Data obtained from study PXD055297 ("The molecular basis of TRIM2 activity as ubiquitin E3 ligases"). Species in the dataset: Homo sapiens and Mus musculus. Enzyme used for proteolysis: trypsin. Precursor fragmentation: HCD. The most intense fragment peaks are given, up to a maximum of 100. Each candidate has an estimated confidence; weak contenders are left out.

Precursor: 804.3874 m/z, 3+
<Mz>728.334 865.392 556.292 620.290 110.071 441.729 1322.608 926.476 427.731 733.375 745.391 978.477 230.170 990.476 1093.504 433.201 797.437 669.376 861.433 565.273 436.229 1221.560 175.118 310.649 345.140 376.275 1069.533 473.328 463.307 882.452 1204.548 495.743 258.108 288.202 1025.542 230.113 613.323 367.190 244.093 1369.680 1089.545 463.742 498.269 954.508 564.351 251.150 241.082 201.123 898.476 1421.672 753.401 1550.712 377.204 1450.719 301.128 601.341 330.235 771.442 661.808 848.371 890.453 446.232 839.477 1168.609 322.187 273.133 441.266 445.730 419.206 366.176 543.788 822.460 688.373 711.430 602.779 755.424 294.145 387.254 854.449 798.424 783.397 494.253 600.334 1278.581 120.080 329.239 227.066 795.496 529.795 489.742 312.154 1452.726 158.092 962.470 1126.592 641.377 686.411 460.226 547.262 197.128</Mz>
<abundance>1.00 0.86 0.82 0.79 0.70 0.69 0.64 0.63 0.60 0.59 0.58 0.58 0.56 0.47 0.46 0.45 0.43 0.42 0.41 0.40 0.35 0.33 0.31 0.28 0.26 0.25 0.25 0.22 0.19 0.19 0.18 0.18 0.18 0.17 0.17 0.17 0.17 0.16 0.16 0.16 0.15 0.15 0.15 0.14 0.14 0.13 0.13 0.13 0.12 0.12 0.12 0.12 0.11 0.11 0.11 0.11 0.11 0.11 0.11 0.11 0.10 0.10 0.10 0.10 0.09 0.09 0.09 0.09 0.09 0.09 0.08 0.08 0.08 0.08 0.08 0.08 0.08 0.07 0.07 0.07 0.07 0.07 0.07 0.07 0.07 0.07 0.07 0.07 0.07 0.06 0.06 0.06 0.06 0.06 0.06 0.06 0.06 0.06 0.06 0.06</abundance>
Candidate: [TMT6plex]-M[Oxidation]QDLQEVTQDLHYENFR
Confidence: confident, 99%
Calculated mass: 2410.1426 Da; Precursor mass error: -0.9 ppm; Share of listed intensity explained: 65%; Bond coverage: 15 of 16; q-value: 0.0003; Termini: one end was not made by the enzyme; Order not fixed by the main ion series: Q2-D3
Fragment assignments: 728.334 (y5); 865.392 (y6); 556.292 (b3-64); 620.290 (b3); 110.071 (imm H); 1322.608 (y10); 926.476 (b6-64); 733.375 (b4); 978.477 (y7); 230.170 (intact tag); 990.476 (b6); 1093.504 (y8); 433.201 (y6(2+)); 797.437 (b5-64); 669.376 (b4-64); 861.433 (b5); 565.273 (y4); 436.229 (y3); 1221.560 (y9); 175.118 (y1); 345.140 (int. TQD); 258.108 (int. QE); 1025.542 (b7-64); 230.113 (int. TQ); 244.093 (int. QD); 1369.680 (b10-64); 1089.545 (b7); 251.150 (int. LH); 201.123 (int. VT); 1421.672 (y11); 1550.712 (y12); 377.204 (b1); 301.128 (int. HY); 661.808 (y10(2+)); 848.371 (y6-17); 322.187 (y2); 273.133 (int. HY-28); 441.266 (b2-64); 419.206 (y3-17); 366.176 (int. DLH); 120.080 (imm F); 489.742 (y7(2+)); 158.092 (y1-17); 1126.592 (b8-64); 547.262 (y4-18)